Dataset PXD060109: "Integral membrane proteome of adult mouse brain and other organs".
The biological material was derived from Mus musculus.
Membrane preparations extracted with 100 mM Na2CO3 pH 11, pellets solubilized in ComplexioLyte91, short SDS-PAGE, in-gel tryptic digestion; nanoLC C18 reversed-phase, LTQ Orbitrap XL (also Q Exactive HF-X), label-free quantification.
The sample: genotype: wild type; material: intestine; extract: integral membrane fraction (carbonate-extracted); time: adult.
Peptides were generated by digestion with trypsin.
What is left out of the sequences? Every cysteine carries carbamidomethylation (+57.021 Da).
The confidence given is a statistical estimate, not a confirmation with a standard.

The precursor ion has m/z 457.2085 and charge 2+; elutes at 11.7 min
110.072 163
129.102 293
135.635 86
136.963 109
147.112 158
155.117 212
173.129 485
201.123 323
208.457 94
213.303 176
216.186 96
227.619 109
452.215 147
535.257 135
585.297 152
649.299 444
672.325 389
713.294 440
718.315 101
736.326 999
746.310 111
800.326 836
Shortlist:
1. LSNM(ox)M(ox)SAK, 0.99
Mods: oxidation on M4 and oxidation on M5 | Molecular formula: C35H64N10O14S2 | Calculated monoisotopic mass: 912.4045 Da | Precursor error: -2.2 ppm | Explained intensity: 70% | Bonds covered: 4 of 7 | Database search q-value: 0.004 | Source protein: Sphingosine-1-phosphate lyase 1 (Sgpl1, Q8R0X7) | Organism: Mus musculus | Precursor neutral mass: 912.402 Da
Assigned peaks: y1+ (147.112); y4+ (452.215); y6+ (713.294); y7+ (800.326); b2+ (201.123); y1-H2O+ (129.102); y5-CH4SO+ (535.257); y6-CH4SO+ (649.299); y7-CH4SO+ (736.326); a2+ (173.129)